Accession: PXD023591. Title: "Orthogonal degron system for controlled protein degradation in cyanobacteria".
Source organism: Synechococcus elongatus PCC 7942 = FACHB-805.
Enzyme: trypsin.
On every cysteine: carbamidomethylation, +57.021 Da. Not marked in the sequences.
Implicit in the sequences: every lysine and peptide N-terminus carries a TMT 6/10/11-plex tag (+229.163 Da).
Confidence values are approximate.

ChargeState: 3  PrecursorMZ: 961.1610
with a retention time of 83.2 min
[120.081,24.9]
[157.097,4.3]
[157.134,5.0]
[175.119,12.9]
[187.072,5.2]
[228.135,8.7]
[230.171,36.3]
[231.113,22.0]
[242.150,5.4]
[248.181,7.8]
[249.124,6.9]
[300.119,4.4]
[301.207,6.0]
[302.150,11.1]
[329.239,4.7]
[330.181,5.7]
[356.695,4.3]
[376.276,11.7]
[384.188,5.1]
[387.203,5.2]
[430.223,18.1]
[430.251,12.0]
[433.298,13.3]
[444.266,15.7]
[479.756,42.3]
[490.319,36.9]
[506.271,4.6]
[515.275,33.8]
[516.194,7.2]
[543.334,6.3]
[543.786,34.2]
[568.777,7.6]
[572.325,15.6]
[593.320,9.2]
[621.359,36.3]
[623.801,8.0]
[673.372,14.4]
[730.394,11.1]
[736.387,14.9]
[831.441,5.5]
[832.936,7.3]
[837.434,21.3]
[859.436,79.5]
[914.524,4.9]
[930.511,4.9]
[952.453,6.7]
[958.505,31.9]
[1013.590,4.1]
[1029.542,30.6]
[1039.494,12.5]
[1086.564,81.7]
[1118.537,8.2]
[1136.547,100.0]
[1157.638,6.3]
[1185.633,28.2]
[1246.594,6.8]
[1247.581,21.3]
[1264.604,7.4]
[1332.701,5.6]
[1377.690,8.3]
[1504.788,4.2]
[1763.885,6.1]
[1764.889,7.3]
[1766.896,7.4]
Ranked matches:
1. VDGATGEVAGVFTAIQPSDTDMGGK: 0.99
Modifications: only the fixed ones
Calculated mass: 2880.4581 Da
Precursor error: +1.1 ppm
Share of listed intensity explained: 75%
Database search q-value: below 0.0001
Source protein: Photosystem II extrinsic protein O (psbO, P11472)
Observed mass: 2880.461 Da
Peak annotations: immonium F (120.081), internal-GV (157.097), internal-GE (187.072), internal-VAG (228.135), whole tag (230.171), internal-FT-H2O (231.113), internal-IQ (242.150), internal-FT (249.124), internal-PSD (300.119), b1 (329.239), y1 (376.276), y2 (433.298), b2 (444.266), y3 (490.319), internal-PSDTD (516.194), y9++ (568.777), b4 (572.325), y4 (621.359), y10-H2O++ (623.801), b5 (673.372), b6 (730.394), y5 (736.387), a7 (831.441), y6 (837.434), b7 (859.436), a8 (930.511), y7 (952.453), b8 (958.505), b9 (1029.542), y8 (1039.494), b10 (1086.564), y9-H2O (1118.537), y9 (1136.547), a11 (1157.638), b11 (1185.633), y10-H2O (1246.594), y10-NH3 (1247.581), y10 (1264.604), b12 (1332.701), y11 (1377.690), b14 (1504.788)